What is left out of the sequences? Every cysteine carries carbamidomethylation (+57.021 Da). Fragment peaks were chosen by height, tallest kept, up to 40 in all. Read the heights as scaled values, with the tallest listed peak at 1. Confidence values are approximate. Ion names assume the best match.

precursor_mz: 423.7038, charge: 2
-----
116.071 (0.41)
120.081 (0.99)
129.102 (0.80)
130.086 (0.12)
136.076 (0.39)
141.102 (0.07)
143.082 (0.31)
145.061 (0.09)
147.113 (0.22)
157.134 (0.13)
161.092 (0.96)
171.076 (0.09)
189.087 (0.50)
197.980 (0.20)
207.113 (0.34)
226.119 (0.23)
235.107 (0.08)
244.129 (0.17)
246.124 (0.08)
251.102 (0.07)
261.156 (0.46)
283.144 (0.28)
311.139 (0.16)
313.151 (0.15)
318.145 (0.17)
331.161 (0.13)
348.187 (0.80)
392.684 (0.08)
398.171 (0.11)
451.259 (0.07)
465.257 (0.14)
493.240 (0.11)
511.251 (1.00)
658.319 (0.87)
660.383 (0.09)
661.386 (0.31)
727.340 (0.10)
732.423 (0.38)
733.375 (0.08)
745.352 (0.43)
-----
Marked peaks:
147.113 y1
261.156 y2
348.187 y3
511.251 y4
658.319 y5
745.352 y6
189.087 b2
129.102 y1-H2O
130.086 y1-NH3
244.129 y2-NH3
331.161 y3-NH3
493.240 y4-H2O
727.340 y6-H2O
171.076 b2-H2O
318.145 b3-H2O
161.092 a2
207.113 internal SF-CO
235.107 internal SF
251.102 internal YS
283.144 internal FY-CO
311.139 internal FY
398.171 internal SFY
120.081 imm(F)
136.076 imm(Y)
ID: TSFYSNK (0.99)
Chemical formula: C38H55N9O13 | Calculated monoisotopic mass: 845.3919 Da | Explained intensity: 77% | Protein: Structural maintenance of chromosomes protein 5 (SMC5, Q8IY18) | Residues: 623-629 | Measured neutral mass: 845.393 Da | Residues the ladder does not order: none

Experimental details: Material from Homo sapiens was analysed. Conditions of this sample: strain: HEK293; material: cells; fraction: 09. Protease: trypsin. Fragmentation was carried out by HCD.